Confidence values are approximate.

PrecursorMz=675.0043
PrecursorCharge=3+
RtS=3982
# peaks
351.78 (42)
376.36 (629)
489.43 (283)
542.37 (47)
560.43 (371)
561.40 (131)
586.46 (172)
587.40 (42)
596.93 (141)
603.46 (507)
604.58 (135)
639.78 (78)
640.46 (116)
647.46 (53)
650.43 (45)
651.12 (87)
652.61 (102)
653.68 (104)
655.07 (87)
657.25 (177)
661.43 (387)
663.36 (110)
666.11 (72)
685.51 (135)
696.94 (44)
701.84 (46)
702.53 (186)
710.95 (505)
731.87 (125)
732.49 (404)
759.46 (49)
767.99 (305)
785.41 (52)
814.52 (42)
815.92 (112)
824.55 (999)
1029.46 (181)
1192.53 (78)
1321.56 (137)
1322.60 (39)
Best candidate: HQYINEDEYEVNLK[TMT6plex]
Reliability: very high
PTMs: a TMT 6/10/11-plex tag on K14 | Formula: C87[13C]4H136N21[15N]O30 | Precursor error: +0.7 ppm | Intensity explained: 75% | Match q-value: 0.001 | Protein: Ubiquitin carboxyl-terminal hydrolase 7 (USP7, Q93009) | Residues: 1048-1061 | Taxon: Homo sapiens | Measured neutral mass: 2021.991 Da
Fragment annotation: 376.36 y(1), 489.43 y(2), 603.46 y(3), 702.53 y(4), 351.78 y(4)++, 542.37 b(4), 785.41 b(6), 1029.46 b(8), 1192.53 b(9), 596.93 b(9)++, 1321.56 b(10), 661.43 b(10)++, 710.95 b(11)++, 767.99 b(12)++, 824.55 b(13)++, 586.46 y(3)-NH3, 685.51 y(4)-NH3, 814.52 y(5)-NH3, 732.49 y(10)-H2O++, 701.84 b(11)-H2O++, 587.40 y(3)-NH3 13C, 604.58 y(3) 13C, 1322.60 b(10) 13C

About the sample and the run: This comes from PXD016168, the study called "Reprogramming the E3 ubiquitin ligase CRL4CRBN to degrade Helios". Sample organism: Homo sapiens. Conditions of this sample: run type: fraction series; strain: Jurkat; material: cells; health: T-cell acute lymphoblastic leukemia cell line; time: 4 hours; tmt channels: vehicle (DMSO) x3, ALV1 1 µM, ALV2 1 µM; fraction: 8. Peptides were produced with trypsin as the protease. Which instrument and fragmentation? Orbitrap Fusion Lumos and CID. MS2 resolution: low (0.5 m/z tolerance).